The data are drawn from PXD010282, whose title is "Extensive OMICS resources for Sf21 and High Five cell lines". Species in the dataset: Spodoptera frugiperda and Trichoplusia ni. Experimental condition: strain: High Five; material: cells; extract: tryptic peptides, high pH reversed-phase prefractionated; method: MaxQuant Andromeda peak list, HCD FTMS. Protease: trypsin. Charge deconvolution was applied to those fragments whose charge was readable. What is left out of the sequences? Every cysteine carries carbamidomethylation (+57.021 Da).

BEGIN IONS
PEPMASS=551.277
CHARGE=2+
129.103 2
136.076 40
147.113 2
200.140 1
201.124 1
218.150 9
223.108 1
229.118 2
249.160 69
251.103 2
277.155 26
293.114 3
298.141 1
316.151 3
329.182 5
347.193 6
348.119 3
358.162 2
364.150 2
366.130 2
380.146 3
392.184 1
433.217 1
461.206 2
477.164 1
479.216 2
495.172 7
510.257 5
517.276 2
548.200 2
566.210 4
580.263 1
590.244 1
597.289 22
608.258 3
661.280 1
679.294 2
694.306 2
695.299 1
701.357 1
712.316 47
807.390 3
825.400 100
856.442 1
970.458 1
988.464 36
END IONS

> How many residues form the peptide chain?
The peptide has 9 residues.

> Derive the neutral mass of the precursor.
Evaluating 2 × (m/z − 1.00728) gives 1100.539 Da.

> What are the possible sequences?
LYIDSYEAK (confidence 99%)

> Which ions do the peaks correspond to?
y1-H2O (129.10) | immonium Y (136.08) | y1 (147.11) | y2-H2O (200.14) | y2-NH3 (201.12) | y2 (218.15) | int(SY-CO) (223.11) | int(ID) (229.12) | a2 (249.16) | int(SY) (251.10) | b2 (277.16) | int(YE) (293.11) | int(IDS-H2O) (298.14) | int(IDS) (316.15) | y3-H2O (329.18) | y3 (347.19) | int(DSY-H2O) (348.12) | int(YEA) (364.15) | int(DSY) (366.13) | int(SYE) (380.15) | int(YID) (392.18) | int(YIDS) (479.22) | int(DSYE) (495.17) | y4 (510.26) | y5-NH3 (580.26) | y5 (597.29) | y6-H2O (694.31) | y6 (712.32) | y7-H2O (807.39) | y7 (825.40) | y8-H2O (970.46) | y8 (988.46)

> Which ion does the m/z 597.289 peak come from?
That peak, m/z 597.289, is y5: the last 5 residues (SYEAK), charge 1+.

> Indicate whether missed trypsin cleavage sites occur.
None present.